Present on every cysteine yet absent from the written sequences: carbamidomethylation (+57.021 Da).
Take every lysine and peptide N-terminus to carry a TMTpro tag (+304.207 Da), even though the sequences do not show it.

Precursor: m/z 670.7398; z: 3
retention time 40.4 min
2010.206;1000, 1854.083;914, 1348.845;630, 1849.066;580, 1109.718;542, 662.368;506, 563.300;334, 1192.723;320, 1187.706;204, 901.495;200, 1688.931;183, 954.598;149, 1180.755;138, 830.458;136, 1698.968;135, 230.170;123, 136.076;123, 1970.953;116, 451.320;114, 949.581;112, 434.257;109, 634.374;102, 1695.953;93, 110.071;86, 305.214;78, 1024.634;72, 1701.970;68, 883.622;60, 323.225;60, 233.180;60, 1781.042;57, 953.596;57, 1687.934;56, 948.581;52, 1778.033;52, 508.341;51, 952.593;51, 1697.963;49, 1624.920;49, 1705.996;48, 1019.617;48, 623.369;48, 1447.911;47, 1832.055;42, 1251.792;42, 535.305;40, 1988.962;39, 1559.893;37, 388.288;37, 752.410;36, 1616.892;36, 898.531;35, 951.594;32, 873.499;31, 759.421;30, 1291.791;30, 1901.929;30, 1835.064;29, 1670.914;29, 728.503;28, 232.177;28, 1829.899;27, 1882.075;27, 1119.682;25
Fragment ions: {"451.320": "y1", "883.622": "y2", "1109.718": "y4", "1180.755": "y5", "1251.792": "y6", "1348.845": "y7", "1447.911": "y8", "434.257": "b1", "563.300": "b2", "662.368": "b3", "759.421": "b4", "830.458": "b5", "901.495": "b6", "1559.893": "b9", "535.305": "a2", "634.374": "a3", "873.499": "a6", "2010.206": "prec", "898.531": "int PAAPEK", "305.214": "intact tag"}
Peptide matches:
* EEVPAAPEKK (very high, 99%)
Calculated monoisotopic mass: 2009.1979 Da | Mass error: -0.2 ppm | Backbone bonds with an ion: 8 of 9 | Protein: Neurofilament heavy polypeptide (Nefh, P16884) | Position in protein: 994-1003 | Organism: Rattus norvegicus | Measured neutral mass: 2009.198 Da

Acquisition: The sample material stems from Rattus norvegicus. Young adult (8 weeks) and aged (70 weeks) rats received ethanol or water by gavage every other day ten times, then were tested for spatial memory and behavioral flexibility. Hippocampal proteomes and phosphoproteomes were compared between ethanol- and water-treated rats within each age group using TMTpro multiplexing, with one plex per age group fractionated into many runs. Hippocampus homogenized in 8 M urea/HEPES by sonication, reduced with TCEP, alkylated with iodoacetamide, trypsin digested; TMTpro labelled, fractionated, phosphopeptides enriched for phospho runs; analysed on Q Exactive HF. Recorded for this sample: material: hippocampus; time: young adult (8 weeks old at start); tmt mix: ethanol gavage and water gavage rats; fraction: 22. Protease: trypsin. Source instrument: Q Exactive HF.